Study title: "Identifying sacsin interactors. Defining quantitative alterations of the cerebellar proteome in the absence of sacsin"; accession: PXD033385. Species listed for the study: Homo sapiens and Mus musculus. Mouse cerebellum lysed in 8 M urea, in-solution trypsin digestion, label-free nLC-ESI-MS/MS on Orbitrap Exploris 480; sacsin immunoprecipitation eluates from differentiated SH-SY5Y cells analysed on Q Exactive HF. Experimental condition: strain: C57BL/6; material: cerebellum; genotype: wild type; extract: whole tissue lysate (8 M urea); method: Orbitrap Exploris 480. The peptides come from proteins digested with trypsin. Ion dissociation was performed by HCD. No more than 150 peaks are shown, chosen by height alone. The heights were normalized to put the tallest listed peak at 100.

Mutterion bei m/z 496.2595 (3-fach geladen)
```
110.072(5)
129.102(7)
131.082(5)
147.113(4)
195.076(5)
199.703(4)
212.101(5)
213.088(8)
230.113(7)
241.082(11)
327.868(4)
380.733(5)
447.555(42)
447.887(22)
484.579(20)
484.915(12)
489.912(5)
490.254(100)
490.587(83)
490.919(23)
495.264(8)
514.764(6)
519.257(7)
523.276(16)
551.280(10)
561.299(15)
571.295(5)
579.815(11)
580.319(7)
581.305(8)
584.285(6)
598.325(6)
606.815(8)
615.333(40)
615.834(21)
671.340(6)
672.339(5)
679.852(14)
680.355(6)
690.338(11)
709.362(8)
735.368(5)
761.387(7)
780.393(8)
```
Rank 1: QEALRQAEEERK
Chance of being right: 0.99
Monoisotopic mass: 1485.7536 Da
Precursor error: +2.1 ppm
Explained intensity: 71%
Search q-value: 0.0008
Neutral mass: 1485.757 Da
Order taken from the database: E9-R11
Explained peaks: 129.10 is y(1)-H2O, 147.11 is y(1), 230.11 is a(2), 241.08 is b(2)-NH3, 490.25 is precursor-H2O+++, 490.59 is precursor-H2O+++ M+1, 490.92 is precursor-H2O+++ M+2, 514.76 is y(8)-NH3++, 519.26 is b(9)-H2O++, 523.28 is y(8)++, 561.30 is y(4), 571.30 is y(9)-NH3++, 579.82 is y(9)++, 580.32 is y(9)++ M+1, 581.31 is b(5)-NH3, 598.33 is b(5), 606.82 is y(10)-NH3++, 615.33 is y(10)++, 615.83 is y(10)++ M+1, 671.34 is y(11)-NH3++, 679.85 is y(11)++, 680.36 is y(11)++ M+1, 690.34 is y(5), 709.36 is b(6)-NH3, 761.39 is y(6), 780.39 is b(7)-NH3